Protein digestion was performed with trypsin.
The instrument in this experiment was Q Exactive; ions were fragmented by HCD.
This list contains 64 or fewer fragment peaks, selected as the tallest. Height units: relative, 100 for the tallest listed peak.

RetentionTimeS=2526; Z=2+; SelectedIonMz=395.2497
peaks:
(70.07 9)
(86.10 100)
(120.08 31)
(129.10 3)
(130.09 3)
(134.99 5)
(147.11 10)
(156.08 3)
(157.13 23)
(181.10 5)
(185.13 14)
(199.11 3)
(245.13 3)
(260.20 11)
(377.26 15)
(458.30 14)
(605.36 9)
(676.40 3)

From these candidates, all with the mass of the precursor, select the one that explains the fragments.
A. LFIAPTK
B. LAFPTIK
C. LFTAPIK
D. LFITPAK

The answer is B, LAFPTIK.

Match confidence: 0.99
Ions assigned:
| m/z | ion |
|---|---|
| 70.07 | immonium P |
| 86.10 | immonium L/I |
| 120.08 | immonium F |
| 129.10 | y1-H2O |
| 130.09 | y1-NH3 |
| 147.11 | y1 |
| 157.13 | a2 |
| 181.10 | internal PT-H2O |
| 185.13 | b2 |
| 199.11 | internal PT |
| 245.13 | internal FP |
| 260.20 | y2 |
| 458.30 | y4 |
| 605.36 | y5 |
| 676.40 | y6 |